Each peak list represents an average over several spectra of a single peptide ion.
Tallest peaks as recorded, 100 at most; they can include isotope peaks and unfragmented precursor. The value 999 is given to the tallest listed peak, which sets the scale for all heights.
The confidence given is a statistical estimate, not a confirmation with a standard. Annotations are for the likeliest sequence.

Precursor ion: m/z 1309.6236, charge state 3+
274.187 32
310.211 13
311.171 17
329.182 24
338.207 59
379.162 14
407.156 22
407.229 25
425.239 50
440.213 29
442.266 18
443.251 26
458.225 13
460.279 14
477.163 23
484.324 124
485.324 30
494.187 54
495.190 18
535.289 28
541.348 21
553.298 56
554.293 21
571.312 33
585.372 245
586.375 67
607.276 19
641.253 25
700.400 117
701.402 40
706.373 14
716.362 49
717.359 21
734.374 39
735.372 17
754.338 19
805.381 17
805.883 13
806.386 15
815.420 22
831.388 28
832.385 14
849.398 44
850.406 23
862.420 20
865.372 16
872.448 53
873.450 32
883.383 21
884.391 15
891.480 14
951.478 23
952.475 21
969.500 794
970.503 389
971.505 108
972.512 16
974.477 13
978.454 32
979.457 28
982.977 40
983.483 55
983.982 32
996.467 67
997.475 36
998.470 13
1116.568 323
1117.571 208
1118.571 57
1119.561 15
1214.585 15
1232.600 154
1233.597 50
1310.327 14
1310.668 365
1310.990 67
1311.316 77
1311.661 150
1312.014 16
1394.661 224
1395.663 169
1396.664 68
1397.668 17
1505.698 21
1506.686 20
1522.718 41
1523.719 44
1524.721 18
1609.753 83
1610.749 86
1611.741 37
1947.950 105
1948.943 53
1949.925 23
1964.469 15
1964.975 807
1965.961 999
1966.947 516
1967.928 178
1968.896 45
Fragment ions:
1965.961  y_17 M+1
1964.975  y_17
969.500  y_9
1966.947  y_17 M+2
970.503  y_9 M+1
1116.568  y_10
585.372  y_5
1394.661  y_12
1117.571  y_10 M+1
1967.928  y_17 M+3
1395.663  y_12 M+1
484.324  y_4
700.400  y_6
971.505  y_9 M+2
1947.950  y_17-NH3
1610.749  y_14 M+1
1609.753  y_14
1396.664  y_12 M+2
586.375  y_5 M+1
1118.571  y_10 M+2
983.483  y_17(2+) M+1
494.187  internal-SQYD
872.448  y_8
1948.943  y_17-NH3 M+1
1523.719  y_13 M+1
1522.718  y_13
982.977  y_17(2+)
701.402  y_6 M+1
1611.741  y_14 M+2
274.187  y_2
873.450  y_8 M+1
983.982  y_17(2+) M+2
485.324  y_4 M+1
443.251  internal-ELLS
329.182  internal-LSQ
477.163  b_4
1949.925  y_17-NH3 M+2
951.478  y_9-H2O
815.420  y_7
407.156  internal-QYD
952.475  y_9-H2O M+1
1505.698  y_13-NH3
1506.686  y_13-NH3 M+1
495.190  internal-SQYD M+1
1524.721  y_13 M+2
442.266  internal-LLSQ
1397.668  y_12 M+3
311.171  internal-LSQ-H2O
805.381  y_14(2+)
972.512  y_9 M+3
806.386  y_14(2+) M+2
1214.585  y_11-NH3
1119.561  y_10 M+3
379.162  internal-SQY
974.477  y_17-NH3(2+)
805.883  y_14(2+) M+1
310.211  internal-PIV
Likeliest peptide: M(ox)VDDEELLELVEM(ox)EVRELLSQYDFPGDDTPIVR
Reliability: 90%
Molecular formula: C170H268N40O62S2; Monoisotopic mass: 3925.8489 Da

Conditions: Organism(s): Escherichia coli. Method used for fragmentation: HCD.